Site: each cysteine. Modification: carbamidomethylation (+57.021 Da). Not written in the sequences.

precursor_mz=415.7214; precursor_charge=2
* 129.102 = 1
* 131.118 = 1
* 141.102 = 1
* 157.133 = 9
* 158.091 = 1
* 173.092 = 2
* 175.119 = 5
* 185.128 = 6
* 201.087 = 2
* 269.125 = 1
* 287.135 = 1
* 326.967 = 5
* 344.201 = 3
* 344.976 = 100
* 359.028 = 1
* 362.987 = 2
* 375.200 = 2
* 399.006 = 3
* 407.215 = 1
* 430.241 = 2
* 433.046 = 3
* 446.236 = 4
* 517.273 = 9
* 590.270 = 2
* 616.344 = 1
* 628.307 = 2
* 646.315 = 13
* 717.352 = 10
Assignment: LAEAAAER
Est. probability: 0.99
Modifications: none
Chemical formula: C34H59N11O13
Monoisotopic mass: 829.4294 Da
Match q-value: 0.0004
Taxon: Arabidopsis thaliana
Stretches of unproven order: A6-E7
Fragment annotation: 157.133: a2, 158.091: y1-NH3, 175.119: y1, 185.128: b2, 287.135: y2-NH3, 375.200: y3, 446.236: y4, 517.273: y5, 628.307: y6-H2O, 646.315: y6, 717.352: y7

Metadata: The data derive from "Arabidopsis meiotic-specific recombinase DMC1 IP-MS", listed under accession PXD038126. Source species: Arabidopsis thaliana. The sample: treatment: anti-FLAG immunoprecipitation. Cleaved with trypsin. Instrument: Orbitrap Fusion Lumos, HCD.